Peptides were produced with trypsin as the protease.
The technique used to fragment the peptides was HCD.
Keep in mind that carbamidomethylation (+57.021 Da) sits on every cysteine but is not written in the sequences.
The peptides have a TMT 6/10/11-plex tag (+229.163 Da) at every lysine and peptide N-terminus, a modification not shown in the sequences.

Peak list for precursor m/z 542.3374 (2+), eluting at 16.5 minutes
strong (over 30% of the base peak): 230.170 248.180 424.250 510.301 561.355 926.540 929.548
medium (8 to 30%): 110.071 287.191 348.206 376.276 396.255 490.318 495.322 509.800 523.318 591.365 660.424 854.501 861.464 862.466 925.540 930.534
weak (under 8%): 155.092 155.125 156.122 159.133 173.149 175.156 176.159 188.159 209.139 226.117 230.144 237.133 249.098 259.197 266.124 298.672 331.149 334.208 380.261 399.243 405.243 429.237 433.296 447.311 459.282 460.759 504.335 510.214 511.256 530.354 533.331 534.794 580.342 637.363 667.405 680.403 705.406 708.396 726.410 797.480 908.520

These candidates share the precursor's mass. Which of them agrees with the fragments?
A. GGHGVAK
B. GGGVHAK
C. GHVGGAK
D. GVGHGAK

C fits best.

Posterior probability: 0.99
Ion assignments: 376.28 y1, 447.31 y2, 504.34 y3, 561.36 y4, 660.42 y5, 797.48 y6, 399.24 y6^2, 287.19 b1, 424.25 b2, 523.32 b3, 580.34 b4, 637.36 b5, 708.40 b6, 259.20 a1, 396.26 a2, 495.32 a3, 680.40 a6, 533.33 parent-H2O^2, 110.07 H immonium, 230.17 cleaved tag